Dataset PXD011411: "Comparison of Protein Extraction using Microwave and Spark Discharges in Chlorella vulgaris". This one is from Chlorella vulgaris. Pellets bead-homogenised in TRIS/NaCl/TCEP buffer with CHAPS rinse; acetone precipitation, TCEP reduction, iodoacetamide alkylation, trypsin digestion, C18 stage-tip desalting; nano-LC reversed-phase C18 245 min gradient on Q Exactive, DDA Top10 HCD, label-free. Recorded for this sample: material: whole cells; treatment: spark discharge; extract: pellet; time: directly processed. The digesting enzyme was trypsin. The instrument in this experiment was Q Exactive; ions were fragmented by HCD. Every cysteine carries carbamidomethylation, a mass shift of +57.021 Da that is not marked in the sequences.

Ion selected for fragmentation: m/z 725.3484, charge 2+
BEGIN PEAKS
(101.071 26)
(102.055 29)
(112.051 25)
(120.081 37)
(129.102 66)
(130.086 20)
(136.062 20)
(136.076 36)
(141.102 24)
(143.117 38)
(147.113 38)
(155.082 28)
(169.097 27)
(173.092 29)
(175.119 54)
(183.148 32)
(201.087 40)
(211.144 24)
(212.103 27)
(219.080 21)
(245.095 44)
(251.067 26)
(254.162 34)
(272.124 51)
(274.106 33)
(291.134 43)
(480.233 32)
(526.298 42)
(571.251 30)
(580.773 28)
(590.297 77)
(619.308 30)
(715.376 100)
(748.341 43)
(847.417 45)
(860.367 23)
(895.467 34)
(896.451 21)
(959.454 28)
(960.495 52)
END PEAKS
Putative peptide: AEAAM[+15.9949]LVETVEDR
Confidence: high, 99%
Other candidates: none found
Formula: C59H100N16O24S | Theoretical neutral mass: 1448.6817 Da | Intensity explained: 26% | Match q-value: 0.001 | Source protein: Uncharacterized protein (D9Q98_010198, A0A9D4TN84) | Protein's organism: Chlorella vulgaris | Observed mass: 1448.682 Da
Ions assigned: imm(E) at 102.055; a2 at 173.092; y1 at 175.119; b2 at 201.087; b3 at 272.124; y5 at 619.308; y6 at 748.341; y7 at 847.417; y8 at 960.495